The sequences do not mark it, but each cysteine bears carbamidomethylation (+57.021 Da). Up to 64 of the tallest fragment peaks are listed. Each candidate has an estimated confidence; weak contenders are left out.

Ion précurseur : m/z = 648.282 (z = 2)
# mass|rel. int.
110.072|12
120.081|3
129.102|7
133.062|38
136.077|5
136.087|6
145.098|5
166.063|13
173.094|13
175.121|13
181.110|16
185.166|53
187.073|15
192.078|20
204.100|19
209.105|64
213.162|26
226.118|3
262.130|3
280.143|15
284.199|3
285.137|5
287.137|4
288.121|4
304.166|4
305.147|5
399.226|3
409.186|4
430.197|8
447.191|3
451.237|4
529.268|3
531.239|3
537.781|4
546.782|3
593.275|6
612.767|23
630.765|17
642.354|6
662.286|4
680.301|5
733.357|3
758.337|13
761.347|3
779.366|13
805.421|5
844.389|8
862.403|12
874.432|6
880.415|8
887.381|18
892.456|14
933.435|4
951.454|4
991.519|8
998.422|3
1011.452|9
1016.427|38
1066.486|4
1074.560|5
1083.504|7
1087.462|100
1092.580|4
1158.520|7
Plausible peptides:
- AHAEECFFER (prob. 99%)
Mods: only the fixed ones; Matched intensity: 44%; Backbone bonds with an ion: 8 of 9; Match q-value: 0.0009; Source protein: Transmembrane emp24 domain-containing protein 2 (TMED2, Q15363); Location: 27-36; Observed mass: 1294.549 Da; Cleavage: one end was not made by the enzyme
Peak annotations: {"y1+": 175.121, "y2+": 304.166, "y3+": 451.237, "y5+": 758.337, "y6+": 887.381, "y7+": 1016.427, "y8+": 1087.462, "y9++": 612.767, "b2+": 209.105, "b3+": 280.143, "b4+": 409.186, "y2-NH3+": 287.137, "y7-H2O+": 998.422, "b3-H2O+": 262.130, "a2+": 181.110, "immonium H": 110.072, "immonium F": 120.081}

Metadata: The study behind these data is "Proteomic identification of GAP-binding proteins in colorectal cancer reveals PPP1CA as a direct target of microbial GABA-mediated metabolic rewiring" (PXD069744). This sample is of Homo sapiens origin. Sample details: strain: RKO; material: cell lysate; health: colorectal cancer; treatment: glyceraldehyde 3-phosphate. Cleavage enzyme: trypsin. Note that the data were acquired on Orbitrap Fusion Lumos with HCD fragmentation.